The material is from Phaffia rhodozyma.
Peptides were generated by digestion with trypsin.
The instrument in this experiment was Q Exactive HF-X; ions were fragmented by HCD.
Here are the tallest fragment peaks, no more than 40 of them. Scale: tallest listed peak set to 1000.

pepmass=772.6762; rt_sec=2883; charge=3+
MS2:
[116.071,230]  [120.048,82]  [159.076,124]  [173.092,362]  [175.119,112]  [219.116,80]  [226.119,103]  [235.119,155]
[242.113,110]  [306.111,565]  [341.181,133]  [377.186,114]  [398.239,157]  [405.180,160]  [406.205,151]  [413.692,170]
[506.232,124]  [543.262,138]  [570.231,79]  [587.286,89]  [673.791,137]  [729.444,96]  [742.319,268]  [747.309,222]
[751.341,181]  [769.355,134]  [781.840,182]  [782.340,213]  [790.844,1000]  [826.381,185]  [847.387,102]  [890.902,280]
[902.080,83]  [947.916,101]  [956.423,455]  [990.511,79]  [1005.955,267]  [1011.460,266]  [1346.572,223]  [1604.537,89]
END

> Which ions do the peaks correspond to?
y1 at 175.12 | y4 at 406.21 | y5 at 543.26 | y7 at 769.36 | y8 at 826.38 | y8(2+) at 413.69 | y10 at 1011.46 | y10(2+) at 506.23 | y13 at 1346.57 | y13(2+) at 673.79 | y14(2+) at 742.32 | y15(2+) at 790.84 | y16(2+) at 847.39 | y17(2+) at 890.90 | y18(2+) at 956.42 | y19(2+) at 1005.96 | b2 at 159.08 | b3 at 306.11 | b4 at 405.18 | y7-H2O at 751.34 | y15-H2O(2+) at 781.84 | y18-NH3(2+) at 947.92 | b3-CH4SO at 242.11 | b4-CH4SO at 341.18 | a4 at 377.19 | internal-PH at 235.12 | internal-PHGYD at 570.23 | y15-H2O(2+)+i at 782.34

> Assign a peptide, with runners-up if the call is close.
TGM[+15.9949]VMSLPHGYDGQGPEHSSGR
Match confidence: secure, 99%
Not ruled out: none

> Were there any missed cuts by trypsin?
None.

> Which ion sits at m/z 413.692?
Ion: y8(2+). m/z: 413.692. Corresponds to the last 8 residues (GPEHSSGR), charge 2+.

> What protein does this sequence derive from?
2-oxoglutarate dehydrogenase, mitochondrial (A0A0F7SJU1), residues 765 to 786.

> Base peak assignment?
Peak m/z 790.844 -> y15(2+): the last 15 residues (PHGYDGQGPEHSSGR), charge 2+.